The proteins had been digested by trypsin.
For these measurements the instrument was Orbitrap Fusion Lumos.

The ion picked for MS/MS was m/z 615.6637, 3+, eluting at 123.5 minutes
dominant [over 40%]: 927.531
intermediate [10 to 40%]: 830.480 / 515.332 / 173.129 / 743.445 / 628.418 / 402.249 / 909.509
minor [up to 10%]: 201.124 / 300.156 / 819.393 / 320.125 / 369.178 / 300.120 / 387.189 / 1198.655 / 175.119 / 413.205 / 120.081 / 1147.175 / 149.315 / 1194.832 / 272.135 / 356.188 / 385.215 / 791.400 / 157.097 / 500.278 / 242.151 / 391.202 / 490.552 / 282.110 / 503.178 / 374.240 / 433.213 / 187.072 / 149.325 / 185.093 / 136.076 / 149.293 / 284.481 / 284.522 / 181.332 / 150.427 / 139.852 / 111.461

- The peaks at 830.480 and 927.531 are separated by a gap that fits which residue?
  The residue matching the gap of 97.051 is proline (P), residue mass 97.053.

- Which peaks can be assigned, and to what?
  y1+ +R 175.119
y3+ +LN 402.249
y4+ +L 515.332
y5+ +I 628.418
y6+ +D 743.445
y7+ +S 830.480
y8+ +P 927.531
y11+ +GDV 1198.655
b2+ +SI 201.124
b4+ +GE 387.189
b5+ +L 500.278
b8+ +FGD 819.393
y2-NH3+ 272.135
b4-H2O+ 369.178
a2+ 173.129
a8+ 791.400
int PS-CO 157.097
int PS 185.093
int GE 187.072
int PSD-H2O 282.110
int PSD 300.120
int IGE 300.156
int FGD 320.125
int PSDI 413.205
int LFGD 433.213
immonium F 120.081

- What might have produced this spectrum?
  SIGELFGDVPSDILLNR
Confidence in the match: near certain, 99%
Other candidates: none